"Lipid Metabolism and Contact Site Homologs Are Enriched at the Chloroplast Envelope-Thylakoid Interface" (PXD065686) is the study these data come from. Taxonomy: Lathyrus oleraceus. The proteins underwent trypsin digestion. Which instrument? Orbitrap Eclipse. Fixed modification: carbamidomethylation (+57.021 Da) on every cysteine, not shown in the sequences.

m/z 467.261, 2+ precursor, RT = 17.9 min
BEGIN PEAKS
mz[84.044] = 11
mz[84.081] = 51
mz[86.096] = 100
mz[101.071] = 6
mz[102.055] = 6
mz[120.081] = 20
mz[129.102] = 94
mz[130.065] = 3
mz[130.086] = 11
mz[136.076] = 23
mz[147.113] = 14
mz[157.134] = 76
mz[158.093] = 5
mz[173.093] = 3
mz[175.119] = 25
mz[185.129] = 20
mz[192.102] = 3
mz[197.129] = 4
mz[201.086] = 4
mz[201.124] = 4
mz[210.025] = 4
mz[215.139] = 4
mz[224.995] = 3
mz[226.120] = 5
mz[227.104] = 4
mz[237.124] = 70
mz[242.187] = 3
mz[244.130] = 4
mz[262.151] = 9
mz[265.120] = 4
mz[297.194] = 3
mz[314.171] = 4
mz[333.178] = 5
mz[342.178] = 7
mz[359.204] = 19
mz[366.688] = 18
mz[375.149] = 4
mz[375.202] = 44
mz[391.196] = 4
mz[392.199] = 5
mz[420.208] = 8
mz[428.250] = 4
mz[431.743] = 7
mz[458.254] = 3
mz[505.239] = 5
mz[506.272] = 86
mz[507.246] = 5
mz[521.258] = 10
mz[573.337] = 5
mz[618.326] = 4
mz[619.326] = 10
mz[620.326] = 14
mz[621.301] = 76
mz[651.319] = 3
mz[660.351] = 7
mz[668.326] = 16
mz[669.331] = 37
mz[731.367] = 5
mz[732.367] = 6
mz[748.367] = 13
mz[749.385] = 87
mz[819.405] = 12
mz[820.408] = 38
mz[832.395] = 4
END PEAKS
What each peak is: y1 175.119, y2 262.151, y3 359.204, y4 506.272, y5 621.301, y6²⁺ 375.202, y7²⁺ 431.743, b2 185.129, b4 428.250, y1-NH3 158.093, y3-NH3 342.178, y6-NH3 732.367, y6-NH3²⁺ 366.688, a2 157.134, prec-H2O²⁺ 458.254, int(IK) 242.187, int(KD) 244.130, imm. K-NH3 84.081, imm. L/I 86.096, imm. F 120.081
Hits:
  AIKDFPSR (prob. 99%)
Modifications: none
Molecular formula: C42H68N12O12
Monoisotopic mass: 932.5080 Da
Share of listed intensity explained: 50%
Backbone bonds with an ion: 7 of 7
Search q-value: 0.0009
Protein: Uncharacterized protein (KIW84_063855, A0A9D4WAY4)
Organism: Pisum sativum
Precursor neutral mass: 932.507 Da
Order taken from the database: none
Probable co-eluting peptide: IAELNESR [z=2] - b3 314.171, y3 391.196, y4 505.239, y5 618.326